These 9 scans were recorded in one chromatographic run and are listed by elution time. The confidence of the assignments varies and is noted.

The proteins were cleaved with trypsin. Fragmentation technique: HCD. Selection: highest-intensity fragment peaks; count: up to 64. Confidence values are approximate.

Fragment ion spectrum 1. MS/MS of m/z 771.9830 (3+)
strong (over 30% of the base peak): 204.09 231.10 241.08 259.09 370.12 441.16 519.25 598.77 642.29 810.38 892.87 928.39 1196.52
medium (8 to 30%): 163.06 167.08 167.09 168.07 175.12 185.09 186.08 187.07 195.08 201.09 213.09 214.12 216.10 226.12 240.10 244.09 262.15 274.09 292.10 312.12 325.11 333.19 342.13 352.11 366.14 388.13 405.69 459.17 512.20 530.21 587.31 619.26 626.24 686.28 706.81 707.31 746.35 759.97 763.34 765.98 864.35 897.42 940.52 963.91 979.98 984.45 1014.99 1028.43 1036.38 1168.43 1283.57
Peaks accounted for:
m/z 167.08: internal SP-H2O
m/z 175.12: y1
m/z 185.09: internal SP
m/z 187.07: internal GE
m/z 201.09: internal EA
m/z 213.09: internal PD
m/z 231.10: a2
m/z 241.08: b2-H2O
m/z 244.09: internal GGE
m/z 259.09: b2
m/z 262.15: y2
m/z 333.19: y3
m/z 370.12: b3-H2O
m/z 388.13: b3
m/z 405.69: y7 2+
m/z 441.16: b4-H2O
m/z 459.17: b4
m/z 512.20: b5-H2O
m/z 519.25: y5
m/z 530.21: b5
m/z 598.77: y11 2+
m/z 626.24: b7-H2O
m/z 642.29: y12 2+
m/z 706.81: y13 2+
m/z 707.31: y13 2+ isotope
m/z 765.98: precursor-H2O 3+
m/z 810.38: y7
m/z 864.35: y16 2+
m/z 892.87: y17 2+
m/z 897.42: y8
m/z 928.39: y18 2+
m/z 963.91: y19 2+
m/z 984.45: y9
m/z 1028.43: y20 2+
m/z 1196.52: y11
m/z 1283.57: y12
Proposed sequence: EEEAAGGEEESPDSSPH[Carbamidomethyl]GEASR
Confidence: 65%
Other contenders: EEEAAGGEEESPDSSPHGE[Carbamidomethyl]ASR, probability 5%
Measured neutral mass: 2312.927 Da

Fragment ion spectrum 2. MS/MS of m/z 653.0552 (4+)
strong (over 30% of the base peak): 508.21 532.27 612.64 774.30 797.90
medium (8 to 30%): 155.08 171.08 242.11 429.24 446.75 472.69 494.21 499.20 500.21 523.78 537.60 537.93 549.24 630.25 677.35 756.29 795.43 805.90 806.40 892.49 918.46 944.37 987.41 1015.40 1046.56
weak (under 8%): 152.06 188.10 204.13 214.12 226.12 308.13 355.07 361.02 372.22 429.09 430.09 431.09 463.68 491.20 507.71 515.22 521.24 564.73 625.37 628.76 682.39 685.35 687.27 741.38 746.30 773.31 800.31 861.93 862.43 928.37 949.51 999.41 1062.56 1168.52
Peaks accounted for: no ion series assigned
Proposed sequence: no confident match
Measured neutral mass: 2608.192 Da

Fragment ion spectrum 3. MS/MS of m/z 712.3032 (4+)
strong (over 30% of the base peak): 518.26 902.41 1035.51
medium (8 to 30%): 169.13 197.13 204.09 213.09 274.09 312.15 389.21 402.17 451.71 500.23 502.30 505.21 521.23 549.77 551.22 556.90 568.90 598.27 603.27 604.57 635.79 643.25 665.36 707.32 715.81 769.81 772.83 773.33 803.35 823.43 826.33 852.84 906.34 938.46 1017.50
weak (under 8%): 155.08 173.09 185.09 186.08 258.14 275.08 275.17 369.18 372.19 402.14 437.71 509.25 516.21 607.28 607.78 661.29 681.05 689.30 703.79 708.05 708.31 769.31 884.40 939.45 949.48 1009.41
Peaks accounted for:
m/z 155.08: b2-H2O
m/z 169.13: internal VP-CO
m/z 173.09: b2
m/z 185.09: internal PD-CO
m/z 197.13: internal VP
m/z 213.09: internal PD
m/z 258.14: y2-NH3
m/z 275.08: internal C[Carbamidomethyl]N
m/z 275.17: y2
m/z 312.15: internal PVD
m/z 369.18: internal PVDG
m/z 372.19: y3-NH3
m/z 389.21: y3
m/z 502.30: y4
m/z 505.21: b9 2+
m/z 509.25: y9-H2O 2+
m/z 518.26: y9 2+
m/z 551.22: b15 3+
m/z 598.27: y10 2+
m/z 603.27: b11 2+
m/z 604.57: b16 3+
m/z 643.25: internal PVDGC[Carbamidomethyl]N
m/z 665.36: y5
m/z 689.30: b13 2+
m/z 708.05: precursor-NH3 4+
m/z 769.31: b14 2+
m/z 769.81: b14 2+ isotope
m/z 823.43: y7
m/z 826.33: b15 2+
m/z 906.34: b16 2+
m/z 938.46: y8
m/z 1009.41: b9
m/z 1017.50: y9-H2O
m/z 1035.51: y9
Proposed sequence: ATEC[Carbamidomethyl]H[Oxidation]HSAVPVDGC[Carbamidomethyl]NC[Carbamidomethyl]PDGTYLNQK
Confidence: 35%
Other contenders: ATEC[Carbamidomethyl]HH[Oxidation]SAVPVDGC[Carbamidomethyl]NC[Carbamidomethyl]PDGTYLNQK, probability 35%
Measured neutral mass: 2845.184 Da

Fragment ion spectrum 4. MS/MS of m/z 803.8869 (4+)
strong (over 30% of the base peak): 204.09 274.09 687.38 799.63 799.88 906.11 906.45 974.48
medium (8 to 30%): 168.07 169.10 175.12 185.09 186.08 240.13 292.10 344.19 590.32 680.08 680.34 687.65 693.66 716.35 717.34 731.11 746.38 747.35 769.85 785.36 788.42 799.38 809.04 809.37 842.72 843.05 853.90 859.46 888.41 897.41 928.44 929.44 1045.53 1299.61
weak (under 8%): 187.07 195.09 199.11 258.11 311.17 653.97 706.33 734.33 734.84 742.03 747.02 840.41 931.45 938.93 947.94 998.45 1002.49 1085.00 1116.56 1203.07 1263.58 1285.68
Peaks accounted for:
m/z 169.10: internal PA
m/z 175.12: y1
m/z 185.09: internal AP[Oxidation]
m/z 187.07: internal AD
m/z 199.11: internal TP
m/z 240.13: internal APA
m/z 258.11: internal P[Oxidation]GS
m/z 344.19: y7 2+
m/z 590.32: y6
m/z 687.38: y7
m/z 734.33: b15 2+
m/z 734.84: b15 2+ isotope
m/z 747.02: b24 3+
m/z 747.35: b24 3+ isotope
m/z 769.85: b16 2+
m/z 785.36: b25 3+
m/z 788.42: y8
m/z 799.38: precursor-H2O 4+
m/z 799.63: precursor-NH3 4+
m/z 799.88: precursor-NH3 4+ isotope
m/z 809.04: b26 3+
m/z 809.37: b17-H2O 2+
m/z 842.72: b27 3+
m/z 843.05: b27 3+ isotope
m/z 853.90: b18 2+
m/z 859.46: y9
m/z 888.41: b19-H2O 2+
m/z 897.41: b19 2+
m/z 938.93: b20-H2O 2+
m/z 947.94: b20 2+
m/z 974.48: y10
m/z 998.45: b21 2+
m/z 1045.53: y11
m/z 1116.56: y12
m/z 1263.58: b27 2+
Proposed sequence: SDSRPAMAP[Oxidation]GSSHLGAPASTTTAADATPSGSLAR
Confidence: 60%
Other contenders: SDSRPAM[Oxidation]APGSSHLGAPASTTTAADATPSGSLAR, probability 20%
Measured neutral mass: 3211.518 Da

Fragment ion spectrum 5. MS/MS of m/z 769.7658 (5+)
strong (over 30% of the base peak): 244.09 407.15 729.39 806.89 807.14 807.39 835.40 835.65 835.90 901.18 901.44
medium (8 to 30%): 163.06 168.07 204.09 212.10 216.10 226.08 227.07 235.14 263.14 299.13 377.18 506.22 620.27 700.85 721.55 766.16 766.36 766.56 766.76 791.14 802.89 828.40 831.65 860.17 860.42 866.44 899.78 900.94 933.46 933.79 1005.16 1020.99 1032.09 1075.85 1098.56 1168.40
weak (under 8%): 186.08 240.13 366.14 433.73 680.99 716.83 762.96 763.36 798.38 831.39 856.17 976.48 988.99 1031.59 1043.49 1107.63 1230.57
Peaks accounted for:
m/z 216.10: a2
m/z 226.08: b2-H2O
m/z 227.07: b2-NH3
m/z 244.09: b2
m/z 377.18: internal YVN
m/z 407.15: b3
m/z 433.73: y7 2+
m/z 506.22: b4
m/z 620.27: b5
m/z 680.99: y17 3+
m/z 729.39: y6
m/z 766.16: precursor-H2O 5+
m/z 766.36: precursor-NH3 5+
m/z 766.56: precursor-NH3 5+ isotope
m/z 766.76: precursor-NH3 5+ 2nd isotope
m/z 828.40: y21 3+
m/z 866.44: y7
m/z 899.78: y23 3+
m/z 933.46: y24 3+
m/z 933.79: y24 3+ isotope
m/z 988.99: y17-CH4SO 2+
m/z 1005.16: y26 3+
m/z 1020.99: y17 2+
m/z 1043.49: y27 3+
m/z 1075.85: y28 3+
m/z 1107.63: y9
Proposed sequence: DQYVNPN[Deamidated]SQTTLGQEKPSEQEM[Oxidation]SEIKHPETINR
Confidence: 45%
Other contenders: DQYVNPNSQTTLGQEKPSEQEM[Oxidation]SEIKHPETINR at M+1, probability 20%; DQYVNPNSQ[Deamidated]TTLGQEKPSEQEM[Oxidation]SEIKHPETINR, probability 5%; DQYVNPNSQTTLGQ[Deamidated]EKPSEQEM[Oxidation]SEIKHPETINR, probability 5%
Measured neutral mass: 3843.793 Da

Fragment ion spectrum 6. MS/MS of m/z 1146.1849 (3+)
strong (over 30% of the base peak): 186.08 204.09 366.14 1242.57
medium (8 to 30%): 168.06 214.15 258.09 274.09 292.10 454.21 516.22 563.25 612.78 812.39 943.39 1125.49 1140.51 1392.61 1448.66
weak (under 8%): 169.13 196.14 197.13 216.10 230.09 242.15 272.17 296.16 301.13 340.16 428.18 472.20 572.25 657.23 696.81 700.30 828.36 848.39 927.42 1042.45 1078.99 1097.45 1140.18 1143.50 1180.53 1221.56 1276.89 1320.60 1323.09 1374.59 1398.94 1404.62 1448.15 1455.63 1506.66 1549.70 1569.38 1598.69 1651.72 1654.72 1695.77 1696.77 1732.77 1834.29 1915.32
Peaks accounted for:
m/z 214.15: a2
m/z 242.15: b2
m/z 612.78: y10-H2O 2+
m/z 812.39: y6
m/z 927.42: y7
m/z 1140.18: precursor-H2O 3+
m/z 1140.51: precursor-NH3 3+
m/z 1242.57: y10
m/z 1404.62: y26 2+
m/z 1654.72: y14
Proposed sequence: QLSQATAAATNHTTDN[Deamidated]GVGPEEESVDPNQYYK
Confidence: 50%
Other contenders: QLSQATAAATN[Deamidated]HTTDNGVGPEEESVDPNQYYK, probability 10%
Measured neutral mass: 3435.533 Da

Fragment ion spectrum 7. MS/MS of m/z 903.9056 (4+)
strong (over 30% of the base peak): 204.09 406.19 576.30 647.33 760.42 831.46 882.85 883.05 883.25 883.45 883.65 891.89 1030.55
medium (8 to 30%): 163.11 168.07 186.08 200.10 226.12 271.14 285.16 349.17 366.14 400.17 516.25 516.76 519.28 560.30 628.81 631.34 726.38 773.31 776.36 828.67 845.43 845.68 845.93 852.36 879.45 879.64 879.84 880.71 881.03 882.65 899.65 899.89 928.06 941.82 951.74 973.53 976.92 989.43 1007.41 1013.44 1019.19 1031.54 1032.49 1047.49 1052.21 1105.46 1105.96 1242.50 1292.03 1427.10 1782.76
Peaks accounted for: no ion series assigned
Proposed sequence: no reliable match
Measured neutral mass: 3611.593 Da

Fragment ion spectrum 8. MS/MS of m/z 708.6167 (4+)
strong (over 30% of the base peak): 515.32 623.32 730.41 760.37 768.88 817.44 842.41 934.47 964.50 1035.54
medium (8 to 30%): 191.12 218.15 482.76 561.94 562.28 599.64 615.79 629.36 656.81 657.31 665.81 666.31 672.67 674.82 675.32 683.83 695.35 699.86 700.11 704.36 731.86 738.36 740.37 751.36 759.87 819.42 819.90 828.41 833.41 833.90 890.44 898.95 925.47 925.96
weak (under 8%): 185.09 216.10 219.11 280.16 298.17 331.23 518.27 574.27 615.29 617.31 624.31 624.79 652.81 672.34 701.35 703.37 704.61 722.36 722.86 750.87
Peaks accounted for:
m/z 185.09: internal PS
m/z 191.12: internal AF-CO
m/z 216.10: internal SQ
m/z 218.15: y2
m/z 219.11: internal AF
m/z 280.16: internal PSL-H2O
m/z 298.17: internal PSL
m/z 331.23: y3
m/z 482.76: y9 2+
m/z 515.32: y5
m/z 518.27: y10 2+
m/z 561.94: b15 3+
m/z 562.28: b15 3+ isotope
m/z 574.27: b10-NH3 2+
m/z 599.64: b16 3+
m/z 623.32: b17 3+
m/z 624.31: b5-NH3
m/z 624.79: b11-NH3 2+
m/z 629.36: y6
m/z 672.34: b18 3+
m/z 672.67: b18 3+ isotope
m/z 674.82: b12-H2O 2+
m/z 675.32: b12-H2O 2+ isotope
m/z 683.83: b12 2+
m/z 701.35: b19 3+
m/z 704.36: precursor-NH3 4+
m/z 704.61: precursor-NH3 4+ isotope
m/z 730.41: y7
m/z 731.86: b13-NH3 2+
m/z 740.37: b13 2+
m/z 759.87: b14-H2O 2+
m/z 760.37: b14-NH3 2+
m/z 768.88: b14 2+
m/z 817.44: y8
m/z 833.41: b15-H2O 2+
m/z 833.90: b15-NH3 2+
m/z 842.41: b15 2+
m/z 890.44: b16-NH3 2+
m/z 898.95: b16 2+
m/z 925.47: b17-H2O 2+
m/z 925.96: b17-NH3 2+
m/z 934.47: b17 2+
m/z 964.50: y9
m/z 1035.54: y10
Proposed sequence: QLHYVGH[Carbamidomethyl]SQGTTIGFIAFSTNPSLAK
Confidence: 25%
Other contenders: QLH[Carbamidomethyl]YVGHSQGTTIGFIAFSTNPSLAK, probability 10%
Measured neutral mass: 2830.438 Da

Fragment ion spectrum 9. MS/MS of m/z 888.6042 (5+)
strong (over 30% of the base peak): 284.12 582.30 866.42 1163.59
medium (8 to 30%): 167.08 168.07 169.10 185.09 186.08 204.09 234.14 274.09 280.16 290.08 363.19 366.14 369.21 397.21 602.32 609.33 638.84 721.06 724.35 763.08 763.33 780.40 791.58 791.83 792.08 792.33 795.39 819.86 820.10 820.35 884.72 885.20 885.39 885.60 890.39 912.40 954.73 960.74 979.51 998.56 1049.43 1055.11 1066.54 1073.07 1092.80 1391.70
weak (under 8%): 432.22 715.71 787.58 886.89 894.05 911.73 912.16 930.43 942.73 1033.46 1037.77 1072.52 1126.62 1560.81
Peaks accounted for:
m/z 167.08: internal PS-H2O
m/z 169.10: internal PA
m/z 185.09: internal PS
m/z 234.14: y2
m/z 284.12: internal PAD
m/z 290.08: b2
m/z 363.19: y3
m/z 369.21: internal PSLA
m/z 397.21: internal PADL
m/z 582.30: y11 2+
m/z 609.33: y5
m/z 638.84: y12 2+
m/z 724.35: y6
m/z 780.40: y15 2+
m/z 795.39: y7
m/z 866.42: y8
m/z 885.20: precursor-NH3 5+
m/z 885.39: precursor-NH3 5+ isotope
m/z 885.60: precursor-NH3 5+ 2nd isotope
m/z 911.73: b21 3+
m/z 960.74: b22 3+
m/z 979.51: y9
m/z 1055.11: b25 3+
m/z 1066.54: y10
m/z 1092.80: b26 3+
m/z 1163.59: y11
m/z 1391.70: y13
Proposed sequence: EC[Carbamidomethyl]C[Carbamidomethyl]EK[Hex]PLLEKSHC[Carbamidomethyl]IAEVENDEM[Oxidation]PADLPSLAADFVESK
Confidence: 20%
Other contenders: EC[Carbamidomethyl]C[Carbamidomethyl]EK[Hex]P[Oxidation]LLEKSHC[Carbamidomethyl]IAEVENDEMPADLPSLAADFVESK, probability 10%; EC[Carbamidomethyl]C[Carbamidomethyl]EKPLLEK[Hex]SHC[Carbamidomethyl]IAEVENDEM[Oxidation]PADLPSLAADFVESK, probability 5%
Measured neutral mass: 4437.985 Da